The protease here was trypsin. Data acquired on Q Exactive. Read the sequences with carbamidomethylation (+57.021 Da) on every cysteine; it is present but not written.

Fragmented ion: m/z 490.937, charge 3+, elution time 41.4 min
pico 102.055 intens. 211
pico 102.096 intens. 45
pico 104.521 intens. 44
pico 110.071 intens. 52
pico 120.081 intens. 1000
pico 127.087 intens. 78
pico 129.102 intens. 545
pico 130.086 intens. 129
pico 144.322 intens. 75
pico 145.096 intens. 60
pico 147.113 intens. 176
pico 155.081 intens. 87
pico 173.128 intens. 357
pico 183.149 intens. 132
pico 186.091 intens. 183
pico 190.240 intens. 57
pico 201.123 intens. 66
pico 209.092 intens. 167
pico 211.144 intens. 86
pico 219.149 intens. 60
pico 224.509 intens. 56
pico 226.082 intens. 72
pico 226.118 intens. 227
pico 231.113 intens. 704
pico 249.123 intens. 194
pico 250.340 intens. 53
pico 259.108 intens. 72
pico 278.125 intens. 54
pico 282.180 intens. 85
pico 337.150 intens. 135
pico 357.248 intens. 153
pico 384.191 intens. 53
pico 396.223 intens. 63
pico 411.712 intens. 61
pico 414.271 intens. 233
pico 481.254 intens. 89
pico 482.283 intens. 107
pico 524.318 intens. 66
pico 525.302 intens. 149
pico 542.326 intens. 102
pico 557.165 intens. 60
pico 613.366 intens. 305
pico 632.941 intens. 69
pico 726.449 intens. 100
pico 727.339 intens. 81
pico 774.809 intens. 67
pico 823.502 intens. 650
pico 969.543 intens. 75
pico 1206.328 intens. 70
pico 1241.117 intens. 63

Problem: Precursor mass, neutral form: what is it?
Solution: It comes to 1469.789 Da, via (m/z − 1.00728) × 3.

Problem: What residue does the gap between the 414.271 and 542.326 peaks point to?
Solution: The match is glutamine (Q): gap 128.055, residue mass 128.059.

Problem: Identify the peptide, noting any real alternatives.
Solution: EFENKPLAQGPLK
Chance of being right: 99%

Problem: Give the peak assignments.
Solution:
- 147.113: y1
- 357.248: y3
- 414.271: y4
- 542.326: y5
- 613.366: y6
- 726.449: y7
- 823.502: y8
- 129.102: y1-18
- 130.086: y1-17
- 525.302: y5-17
- 259.108: b2-18
- 727.339: b6-18
- 102.055: a1
- 249.123: a2
- 127.087: internal-GP-28
- 155.081: internal-GP
- 183.149: internal-PL-28
- 211.144: internal-PL
- 282.180: internal-PLA
- 396.223: internal-QGPL
- 120.081: immonium F